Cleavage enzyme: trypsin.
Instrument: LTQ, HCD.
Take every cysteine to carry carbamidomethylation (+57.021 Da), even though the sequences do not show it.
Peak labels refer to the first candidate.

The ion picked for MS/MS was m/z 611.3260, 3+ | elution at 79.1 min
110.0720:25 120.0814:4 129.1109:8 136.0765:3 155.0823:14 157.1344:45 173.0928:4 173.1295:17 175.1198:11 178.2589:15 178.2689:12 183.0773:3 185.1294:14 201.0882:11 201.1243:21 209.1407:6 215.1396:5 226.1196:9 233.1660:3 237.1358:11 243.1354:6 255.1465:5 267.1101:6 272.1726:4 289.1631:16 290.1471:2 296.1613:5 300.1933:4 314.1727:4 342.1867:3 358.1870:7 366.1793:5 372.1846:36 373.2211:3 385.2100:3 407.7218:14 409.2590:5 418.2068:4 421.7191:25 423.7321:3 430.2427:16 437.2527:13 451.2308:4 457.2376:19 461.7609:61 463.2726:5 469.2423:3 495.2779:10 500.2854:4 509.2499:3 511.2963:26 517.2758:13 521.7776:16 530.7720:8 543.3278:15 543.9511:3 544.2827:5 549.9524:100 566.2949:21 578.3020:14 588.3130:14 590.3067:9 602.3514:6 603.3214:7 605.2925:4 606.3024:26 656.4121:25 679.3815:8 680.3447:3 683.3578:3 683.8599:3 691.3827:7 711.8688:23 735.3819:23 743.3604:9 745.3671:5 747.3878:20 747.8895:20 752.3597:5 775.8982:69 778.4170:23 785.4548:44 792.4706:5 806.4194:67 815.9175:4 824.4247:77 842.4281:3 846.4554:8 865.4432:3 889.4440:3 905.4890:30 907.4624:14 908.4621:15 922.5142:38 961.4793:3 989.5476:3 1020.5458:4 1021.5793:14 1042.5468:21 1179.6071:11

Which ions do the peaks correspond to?
y1 175.1198, y2 289.1631, y3 418.2068, y4 517.2758, y5 588.3130, y6 735.3819, y7 806.4194, y8 905.4890, y9 1042.5468, y9++ 521.7776, y10 1179.6071, y10++ 590.3067, y12++ 683.3578, y13++ 711.8688, y14++ 747.3878, y15++ 775.8982, y16++ 824.4247, y16+++ 549.9524, b2 185.1294, y16-NH3++ 815.9175, a2 157.1344, int(PGA) 226.1196, int(PGAGSV) 469.2423, imm. H 110.0720, imm. F 120.0814, y12++ isotope 683.8599, y14++ isotope 747.8895

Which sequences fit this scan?
ALPGAGSVHHVAFAVENR
How sure: high, 99%
Also possible: none
Further peaks fit a co-eluting peptide: SIVHEIIGTPR/2 at m/z 611.35, with b2 201.1243, y2 272.1726, b3 300.1933, y3 373.2211, y4 430.2427, b4 437.2527, y5 543.3278, b5 566.2949, y6 656.4121, b6 679.3815, y7 785.4548, b7 792.4706, y8 922.5142, y9 1021.5793